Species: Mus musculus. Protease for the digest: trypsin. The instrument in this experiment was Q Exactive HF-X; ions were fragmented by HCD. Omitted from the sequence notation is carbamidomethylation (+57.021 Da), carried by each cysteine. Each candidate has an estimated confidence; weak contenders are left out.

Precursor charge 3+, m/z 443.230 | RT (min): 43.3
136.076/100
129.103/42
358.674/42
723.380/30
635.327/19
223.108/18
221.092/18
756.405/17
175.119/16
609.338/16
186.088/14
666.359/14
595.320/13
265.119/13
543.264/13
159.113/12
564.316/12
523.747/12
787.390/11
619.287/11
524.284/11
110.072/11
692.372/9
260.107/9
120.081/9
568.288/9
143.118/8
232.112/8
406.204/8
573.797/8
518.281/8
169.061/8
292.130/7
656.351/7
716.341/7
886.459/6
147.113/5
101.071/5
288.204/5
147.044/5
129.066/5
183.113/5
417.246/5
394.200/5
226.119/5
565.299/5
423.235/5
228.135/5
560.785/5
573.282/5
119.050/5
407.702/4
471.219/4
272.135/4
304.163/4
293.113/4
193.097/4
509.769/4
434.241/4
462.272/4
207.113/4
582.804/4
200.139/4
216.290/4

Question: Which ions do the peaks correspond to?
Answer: [(175.119, "y1 +R"), (304.163, "y2 +E"), (417.246, "y3 +L"), (564.316, "y4 +F"), (692.372, "y5 +Q"), (518.281, "y8++ +TNK"), (582.804, "y9++ +E"), (293.113, "b2 +YE"), (509.769, "y8-NH3++"), (573.797, "y9-H2O++"), (265.119, "a2"), (101.071, "imm(Q)"), (120.081, "imm(F)"), (136.076, "imm(Y)")]

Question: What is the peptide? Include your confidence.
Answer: YETNKQFLER (confidence 0.90)
Probable co-eluting peptide: GQVCVMIHSGSR (3+, m/z 444.22): b2 186.088, y4 406.204, y5 543.264, y6 656.351, y7 787.390, y8 886.459